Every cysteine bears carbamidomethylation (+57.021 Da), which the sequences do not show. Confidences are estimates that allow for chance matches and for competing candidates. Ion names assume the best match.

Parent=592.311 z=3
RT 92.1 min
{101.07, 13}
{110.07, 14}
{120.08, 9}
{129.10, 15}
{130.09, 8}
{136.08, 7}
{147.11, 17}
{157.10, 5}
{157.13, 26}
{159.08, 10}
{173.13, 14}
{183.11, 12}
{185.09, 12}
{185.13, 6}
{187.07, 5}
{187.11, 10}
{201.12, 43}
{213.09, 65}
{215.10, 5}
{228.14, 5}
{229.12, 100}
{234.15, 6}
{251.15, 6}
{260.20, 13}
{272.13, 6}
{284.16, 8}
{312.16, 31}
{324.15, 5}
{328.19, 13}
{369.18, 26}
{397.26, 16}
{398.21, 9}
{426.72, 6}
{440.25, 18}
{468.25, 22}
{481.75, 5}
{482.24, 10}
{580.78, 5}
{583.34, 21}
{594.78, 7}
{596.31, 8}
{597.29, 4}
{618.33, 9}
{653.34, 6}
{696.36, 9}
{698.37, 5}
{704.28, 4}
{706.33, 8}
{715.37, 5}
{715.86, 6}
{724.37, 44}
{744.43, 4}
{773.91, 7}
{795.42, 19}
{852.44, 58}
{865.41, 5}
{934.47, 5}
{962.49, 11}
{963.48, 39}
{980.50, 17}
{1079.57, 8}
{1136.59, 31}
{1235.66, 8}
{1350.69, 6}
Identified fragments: 147.11 y(1) +K, 260.20 y(2) +L, 397.26 y(3) +H, 583.34 y(4) +W, 698.37 y(5) +D, 398.21 y(6)^2+ +P, 852.44 y(7) +G, 426.72 y(7)^2+, 1079.57 y(9) +VQ, 1136.59 y(10) +G, 1235.66 y(11) +V, 618.33 y(11)^2+, 1350.69 y(12) +D, 724.37 y(13)^2+ +P, 773.91 y(14)^2+ +V, 229.12 b(2) +ID, 328.19 b(3) +V, 696.36 b(7), 129.10 y(1)-H2O, 130.09 y(1)-NH3, 481.75 y(8)-H2O^2+, 482.24 y(8)-NH3^2+, 715.37 y(13)-H2O^2+, 715.86 y(13)-NH3^2+, 963.48 b(10)-NH3, 201.12 a(2), 157.10 int VG, 185.09 int PD-CO, 187.11 int DV-CO, 213.09 int PD, 215.10 int DV, 228.14 int VQ, 251.15 int HL, 272.13 int DVG, 312.16 int DVP, 324.15 int WH, 369.18 int PDVG, 468.25 int PDVGV, 596.31 int PDVGVQ, 101.07 imm(Q), 110.07 imm(H)
Best candidate: IDVPDVGVQGPDWHLK
Est. probability: 99%
Lower-ranked matches: none
Chemical formula: C81H123N21O24; Calculated mass: 1773.9050 Da; Species: Homo sapiens; Residues the ladder does not order: I1-D2, V8-Q9

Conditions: The sample derives from Homo sapiens. Sample details: material: saliva; clinical group: healthy; fraction: 5. Fragmentation: HCD.